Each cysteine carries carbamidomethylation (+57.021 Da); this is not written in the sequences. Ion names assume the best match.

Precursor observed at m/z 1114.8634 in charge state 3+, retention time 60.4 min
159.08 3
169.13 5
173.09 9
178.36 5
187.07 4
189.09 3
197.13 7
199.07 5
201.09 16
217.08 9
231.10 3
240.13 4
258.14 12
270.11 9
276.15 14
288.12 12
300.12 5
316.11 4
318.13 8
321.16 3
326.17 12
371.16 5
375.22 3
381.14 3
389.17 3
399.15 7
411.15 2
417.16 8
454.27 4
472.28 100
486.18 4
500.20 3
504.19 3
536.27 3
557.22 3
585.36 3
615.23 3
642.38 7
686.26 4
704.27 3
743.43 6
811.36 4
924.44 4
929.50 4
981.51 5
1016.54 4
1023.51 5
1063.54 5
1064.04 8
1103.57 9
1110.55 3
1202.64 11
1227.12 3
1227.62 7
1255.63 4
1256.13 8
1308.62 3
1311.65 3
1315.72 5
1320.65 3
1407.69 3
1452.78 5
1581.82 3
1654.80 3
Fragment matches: 276.15: y2, 375.22: y3, 472.28: y4, 585.36: y5, 642.38: y6, 743.43: y7, 929.50: y8, 1016.54: y9, 1103.57: y10, 1202.64: y11, 1315.72: y12, 1452.78: y13, 1063.54: y19 2+, 1227.12: y22 2+, 1255.63: y23 2+, 201.09: b2, 288.12: b3, 417.16: b4, 704.27: b7, 258.14: y2-H2O, 454.27: y4-H2O, 1311.65: y24-NH3 2+, 270.11: b3-H2O, 399.15: b4-H2O, 500.20: b5-H2O, 557.22: b6-H2O, 686.26: b7-H2O, 173.09: a2, 389.17: a4, 159.08: int. TG, 169.13: int. PV-CO, 187.07: int. GE, 189.09: int. ES-CO, 197.13: int. PV, 199.07: int. ES-H2O, 217.08: int. ES, 231.10: int. ET, 300.12: int. SET-H2O, 316.11: int. GEE, 318.13: int. SET, 326.17: int. PVE, 1064.04: y19 2+ iso1, 1227.62: y22 2+ iso1, 1256.13: y23 2+ iso1
Top candidate: AESETGEEGPMVTESDIQHIVSSWTGIPVEK (99%)
Modifications: none
Precursor mass error: +2.2 ppm
Intensity explained: 84%
Bonds covered: 19 of 30
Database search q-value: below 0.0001
From protein: Chaperone protein ClpC1, chloroplastic (CLPC1, Q9FI56)
Measured neutral mass: 3341.568 Da
Order taken from the database: A1-E2, T5-E7, P10-V12, T13-Q18, E30-K31

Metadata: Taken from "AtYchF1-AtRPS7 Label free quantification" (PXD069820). organism=Arabidopsis thaliana. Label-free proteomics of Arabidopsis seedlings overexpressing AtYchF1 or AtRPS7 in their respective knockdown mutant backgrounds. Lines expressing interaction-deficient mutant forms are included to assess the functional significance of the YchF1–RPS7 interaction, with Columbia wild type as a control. Proteins were digested with trypsin. Acquired on Orbitrap Fusion Lumos with HCD.